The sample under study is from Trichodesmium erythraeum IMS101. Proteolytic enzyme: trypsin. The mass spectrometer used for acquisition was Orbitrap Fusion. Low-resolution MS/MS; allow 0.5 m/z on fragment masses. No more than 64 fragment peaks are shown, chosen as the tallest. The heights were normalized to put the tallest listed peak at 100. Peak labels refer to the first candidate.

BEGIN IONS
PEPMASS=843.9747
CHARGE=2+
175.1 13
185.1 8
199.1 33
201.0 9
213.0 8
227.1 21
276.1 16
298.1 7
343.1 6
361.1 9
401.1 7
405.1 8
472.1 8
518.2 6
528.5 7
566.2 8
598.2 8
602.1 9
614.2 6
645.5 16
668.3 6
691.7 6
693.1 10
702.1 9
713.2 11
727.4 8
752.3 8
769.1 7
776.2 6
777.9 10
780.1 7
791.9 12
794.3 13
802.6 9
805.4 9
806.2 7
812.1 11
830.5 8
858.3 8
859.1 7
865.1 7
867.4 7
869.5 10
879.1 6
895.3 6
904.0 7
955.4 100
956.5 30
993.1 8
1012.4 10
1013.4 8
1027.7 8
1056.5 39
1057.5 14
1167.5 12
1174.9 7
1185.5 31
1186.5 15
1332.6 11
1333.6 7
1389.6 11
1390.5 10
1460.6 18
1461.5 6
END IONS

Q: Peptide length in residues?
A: Length: 16 residues.

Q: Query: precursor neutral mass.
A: That works out to 1685.935 Da: (m/z − 1.00728) × 2.

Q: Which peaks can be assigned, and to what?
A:
| m/z | ion |
|---|---|
| 175.1 | y1 +R |
| 401.1 | y3 +II |
| 858.3 | y8 |
| 955.4 | y9 +P |
| 1056.5 | y10 +T |
| 1185.5 | y11 +E |
| 1332.6 | y12 +F |
| 1389.6 | y13 +G |
| 1460.6 | y14 +A |
| 227.1 | b2 +LI |
| 298.1 | b3 +A |
| 1167.5 | y11-H2O |
| 199.1 | a2 |
| 956.5 | y9 13C |
| 1057.5 | y10 13C |
| 1186.5 | y11 13C |
| 1333.6 | y12 13C |
| 1390.5 | y13 13C |
| 1461.5 | y14 13C |

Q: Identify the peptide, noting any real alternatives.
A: LIAGFETPSAGEIIIR, probability 0.99

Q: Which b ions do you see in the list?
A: b2 and b3.

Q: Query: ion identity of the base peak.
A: mz=955.4; ion=y9; description=the last 9 residues (PSAGEIIIR), charge 1+

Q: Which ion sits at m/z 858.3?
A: m/z: 858.3 | Ion: y8 | Description: the last 8 residues (SAGEIIIR), charge 1+

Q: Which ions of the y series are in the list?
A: y1, y3, y8, y9, y10, y11, y12, y13 and y14.